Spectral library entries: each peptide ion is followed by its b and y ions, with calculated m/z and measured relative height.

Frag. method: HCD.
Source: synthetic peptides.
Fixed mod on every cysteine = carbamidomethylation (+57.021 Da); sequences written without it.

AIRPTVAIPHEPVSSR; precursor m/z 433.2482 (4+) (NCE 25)
454.733 (100) "y8^2"
545.304 (29) "y5"
539.330 (27) "b5"
709.436 (20) "b7"
406.206 (16) "y7^2"
638.398 (16) "b6"
515.955 (14) "y14^3"
674.347 (14) "y6"
546.793 (13) "y10^2"
349.183 (8) "y3"
553.649 (7) "y15^3"
511.275 (7) "y9^2"
908.458 (5) "y8"
355.221 (4) "b7^2"
341.230 (3) "b3"
185.128 (3) "b2"
811.406 (3) "y7"
273.156 (3) "y5^2"
270.169 (2) "b5^2"
593.341 (2) "b11^2"
641.867 (2) "b12^2"
596.328 (2) "y11^2"
822.520 (2) "b8"
319.703 (1) "b6^2"
448.251 (1) "y4"
262.151 (1) "y2"
175.119 (1) "y1"
411.763 (1) "b8^2"
528.819 (1) "b10^2"
463.921 (1) "y13^3"
171.118 (1) "b3^2"
438.282 (1) "b4"
397.888 (1) "y11^3"
646.852 (1) "y12^2"
695.378 (1) "y13^2"
303.491 (1) "y8^3"
460.290 (1) "b9^2"
341.186 (1) "y9^3"
175.095 (1) "y3^2"
395.896 (1) "b11^3"

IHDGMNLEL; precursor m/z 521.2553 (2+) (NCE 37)
668.282 (100) "b6"
132.102 (60) "y1"
251.150 (39) "b2"
554.239 (27) "b5"
781.366 (24) "b7"
366.177 (19) "b3"
423.199 (14) "b4"

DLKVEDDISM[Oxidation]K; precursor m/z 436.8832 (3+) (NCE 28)
381.180 (100) "y3"
815.378 (41) "b7"
540.766 (30) "y9^2"
494.264 (25) "y4"
147.113 (22) "y1"
456.282 (13) "b4"
700.351 (13) "b6"
609.291 (13) "y5"
229.118 (11) "b2"
585.324 (8) "b5"
294.148 (8) "y2"
724.318 (7) "y6"
357.213 (6) "b3"
247.636 (6) "y4^2"
952.429 (6) "y8"
853.361 (5) "y7"

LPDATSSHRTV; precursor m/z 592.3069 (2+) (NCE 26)
535.765 (100) "y10^2"
973.470 (20) "y9"
787.406 (15) "y7"
686.358 (15) "y6"
487.239 (11) "y9^2"
858.443 (9) "y8"
326.171 (7) "b3"
533.767 (6) "b10^2"
599.326 (6) "y5"
397.208 (5) "b4"
429.725 (5) "y8^2"
1070.522 (5) "y10"
211.144 (5) "b2"
483.244 (5) "b9^2"
512.294 (4) "y4"
498.256 (4) "b5"
375.235 (3) "y3"
585.288 (1) "b6"
965.480 (1) "b9"
809.379 (1) "b8"
219.134 (1) "y2"

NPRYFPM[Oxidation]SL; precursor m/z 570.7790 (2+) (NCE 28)
678.336 (100) "b5"
463.222 (41) "y4"
922.424 (32) "b7"
219.134 (32) "y2"
388.198 (26) "b6^2"
461.716 (23) "b7^2"
531.267 (9) "b4"
505.232 (9) "b8^2"
339.672 (8) "b5^2"
1009.456 (7) "b8"
132.102 (6) "y1"
368.204 (6) "b3"
366.169 (4) "y3"
610.291 (3) "y5"
775.389 (3) "b6"
513.758 (2) "y8^2"
929.455 (2) "y7"
1026.508 (1) "y8"
212.103 (1) "b2"

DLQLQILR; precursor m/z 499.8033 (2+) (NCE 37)
642.430 (100) "y5"
529.346 (68) "y4"
770.488 (64) "y6"
175.119 (49) "y1"
229.118 (38) "b2"
401.287 (35) "y3"
288.203 (30) "y2"
357.177 (19) "b3"
470.261 (3) "b4"
265.176 (1) "y4^2"
598.320 (1) "b5"
321.719 (1) "y5^2"
385.748 (1) "y6^2"
883.572 (1) "y7"

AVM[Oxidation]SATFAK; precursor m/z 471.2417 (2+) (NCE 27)
771.371 (100) "y7"
624.335 (59) "y6"
171.113 (45) "b2"
386.189 (39) "y7^2"
435.723 (27) "y8^2"
318.148 (14) "b3"
537.303 (10) "y5"
466.266 (9) "y4"
147.113 (8) "y1"
218.150 (6) "y2"
365.218 (5) "y3"
405.180 (1) "b4"
870.439 (1) "y8"

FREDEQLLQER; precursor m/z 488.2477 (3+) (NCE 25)
545.304 (100) "y4"
432.220 (78) "y3"
805.348 (59) "b6"
658.388 (42) "y5"
918.432 (26) "b7"
677.289 (24) "b5"
403.177 (22) "b6^2"
433.219 (13) "b3"
273.156 (13) "y4^2"
548.246 (13) "b4"
304.162 (12) "y2"
339.148 (9) "b5^2"
459.719 (9) "b7^2"
175.119 (6) "y1"
329.698 (4) "y5^2"
274.627 (3) "b4^2"
786.447 (3) "y6"
304.177 (3) "b2"
216.614 (2) "y3^2"
1031.516 (2) "b8"
516.261 (1) "b8^2"
393.727 (1) "y6^2"
217.113 (1) "b3^2"

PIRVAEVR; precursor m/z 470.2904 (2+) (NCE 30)
274.187 (100) "y2"
666.393 (96) "b6"
175.119 (34) "y1"
573.336 (17) "y5"
765.462 (12) "b7"
367.245 (8) "b3"
474.267 (7) "y4"
211.144 (7) "b2"
365.222 (5) "y6^2"
537.351 (5) "b5"
333.700 (4) "b6^2"
421.764 (4) "y7^2"
729.437 (2) "y6"
403.230 (2) "y3"